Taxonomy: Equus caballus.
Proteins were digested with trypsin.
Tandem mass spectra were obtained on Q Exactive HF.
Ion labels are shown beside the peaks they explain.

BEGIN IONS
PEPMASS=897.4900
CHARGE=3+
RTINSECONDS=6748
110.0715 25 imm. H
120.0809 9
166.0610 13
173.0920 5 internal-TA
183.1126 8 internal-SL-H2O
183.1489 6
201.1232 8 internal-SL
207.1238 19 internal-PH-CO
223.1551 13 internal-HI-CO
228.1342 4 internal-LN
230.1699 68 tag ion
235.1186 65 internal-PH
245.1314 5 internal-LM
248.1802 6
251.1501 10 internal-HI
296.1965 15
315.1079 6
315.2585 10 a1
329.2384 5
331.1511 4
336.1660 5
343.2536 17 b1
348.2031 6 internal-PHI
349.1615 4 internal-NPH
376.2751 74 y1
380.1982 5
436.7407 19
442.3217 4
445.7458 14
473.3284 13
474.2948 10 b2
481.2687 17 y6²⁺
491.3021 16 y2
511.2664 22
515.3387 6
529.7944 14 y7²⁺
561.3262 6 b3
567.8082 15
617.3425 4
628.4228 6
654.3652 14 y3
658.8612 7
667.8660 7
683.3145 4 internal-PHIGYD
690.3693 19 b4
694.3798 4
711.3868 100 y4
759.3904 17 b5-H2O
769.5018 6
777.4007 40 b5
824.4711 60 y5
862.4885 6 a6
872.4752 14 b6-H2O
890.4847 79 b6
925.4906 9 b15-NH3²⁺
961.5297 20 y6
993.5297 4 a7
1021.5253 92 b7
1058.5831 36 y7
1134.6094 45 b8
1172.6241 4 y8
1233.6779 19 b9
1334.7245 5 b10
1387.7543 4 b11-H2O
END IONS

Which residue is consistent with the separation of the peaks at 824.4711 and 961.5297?
The difference is 137.0586, which corresponds to histidine (H), residue mass 137.0589.

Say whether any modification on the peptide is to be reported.
Yes. Mods: a TMT 6/10/11-plex tag on the N-terminus and a TMT 6/10/11-plex tag on K20.

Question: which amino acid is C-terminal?
K, that is, lysine.

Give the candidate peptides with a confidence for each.
(tmt)-LMSESLMLVTALNPHIGYDK(tmt)
How sure: confident, 99%

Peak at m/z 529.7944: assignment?
m/z 529.7944 = y7²⁺; the last 7 residues (PHIGYDK), charge 2+.

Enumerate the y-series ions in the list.
y1, y2, y3, y4, y5, y6, y7 and y8.

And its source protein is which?
Fumarate hydratase, mitochondrial (FH, A0A9L0TAV2), residues 446 to 465 (not unique: other genes encoding it, 1).

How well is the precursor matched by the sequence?
The deviation from the calculated m/z of 897.4936 is -4.0 ppm.